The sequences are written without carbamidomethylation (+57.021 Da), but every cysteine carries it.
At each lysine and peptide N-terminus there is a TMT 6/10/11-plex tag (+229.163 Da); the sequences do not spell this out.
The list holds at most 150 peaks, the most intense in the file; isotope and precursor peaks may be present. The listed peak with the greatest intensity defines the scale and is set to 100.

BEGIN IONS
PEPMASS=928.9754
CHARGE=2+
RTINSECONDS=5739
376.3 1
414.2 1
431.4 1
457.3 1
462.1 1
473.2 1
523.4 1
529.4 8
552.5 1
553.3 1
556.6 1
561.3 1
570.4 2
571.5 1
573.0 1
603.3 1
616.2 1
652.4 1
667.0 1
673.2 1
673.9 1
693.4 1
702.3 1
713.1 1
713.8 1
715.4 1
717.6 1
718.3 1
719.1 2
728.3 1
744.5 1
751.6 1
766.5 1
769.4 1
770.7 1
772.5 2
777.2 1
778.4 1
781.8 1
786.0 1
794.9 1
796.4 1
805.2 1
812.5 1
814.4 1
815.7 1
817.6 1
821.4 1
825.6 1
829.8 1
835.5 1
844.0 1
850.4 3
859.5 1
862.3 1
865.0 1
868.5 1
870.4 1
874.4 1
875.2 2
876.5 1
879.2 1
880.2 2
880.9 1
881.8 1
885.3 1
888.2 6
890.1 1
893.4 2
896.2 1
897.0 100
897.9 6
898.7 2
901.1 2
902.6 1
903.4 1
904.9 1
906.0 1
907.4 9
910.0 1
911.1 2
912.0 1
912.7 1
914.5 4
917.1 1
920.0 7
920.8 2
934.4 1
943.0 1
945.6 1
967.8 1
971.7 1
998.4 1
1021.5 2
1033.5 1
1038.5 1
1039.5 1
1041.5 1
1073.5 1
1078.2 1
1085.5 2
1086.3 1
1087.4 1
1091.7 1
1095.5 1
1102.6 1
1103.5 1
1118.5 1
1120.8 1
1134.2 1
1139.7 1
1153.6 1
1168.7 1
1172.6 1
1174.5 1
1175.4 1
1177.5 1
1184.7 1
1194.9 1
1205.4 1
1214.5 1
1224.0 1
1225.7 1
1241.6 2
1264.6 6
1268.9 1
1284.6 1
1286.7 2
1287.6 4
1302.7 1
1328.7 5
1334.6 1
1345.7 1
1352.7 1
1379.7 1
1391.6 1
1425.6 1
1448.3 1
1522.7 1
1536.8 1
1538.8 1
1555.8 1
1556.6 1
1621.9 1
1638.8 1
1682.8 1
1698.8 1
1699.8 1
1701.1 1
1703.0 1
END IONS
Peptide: ALDSGVSTMNEM[Oxidation]K, probability 90% or ALDSGVSTM[Oxidation]NEMK, probability 5%
PTMs: oxidation on M12
Formula: C71[13C]8H135N17[15N]2O27S2
Calculated monoisotopic mass: 1855.9425 Da
Precursor error: -3.4 ppm
Share of listed intensity explained: 49%
Backbone bonds with an ion: 4 of 12
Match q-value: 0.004
Source protein: Mitochondrial carrier homolog 2 (Mtch2, Q791V5)
Protein positions: 207-219
Protein's organism: Mus musculus
Precursor neutral mass: 1855.936 Da
Cleavage: one end was not made by the enzyme
Residues the ladder does not order: A1-D3, G5-V6, S7-T8, M9-K13
Labelled peaks, taking the likeliest candidate: 897.0 = y5 | 529.4 = b3 | 920.0 = p-H2O 2+ | 897.9 = y5 iso1 | 1328.7 = y10 | 1241.6 = y9 | 772.5 = b6 | 1085.5 = y7 | 1086.3 = y7 iso1

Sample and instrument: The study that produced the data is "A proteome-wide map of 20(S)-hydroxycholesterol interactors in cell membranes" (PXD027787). The analysed material came from Mus musculus. Sample details: strain: NIH3T3; material: cell lysate; extract: biotinylated 20(S)-hydroxycholesterol probe pulldown; method: TMT6plex labelling, real-time search. Peptides were produced with trypsin as the protease. Method used for fragmentation: CID. Expect fragment mass errors of up to 0.5 m/z.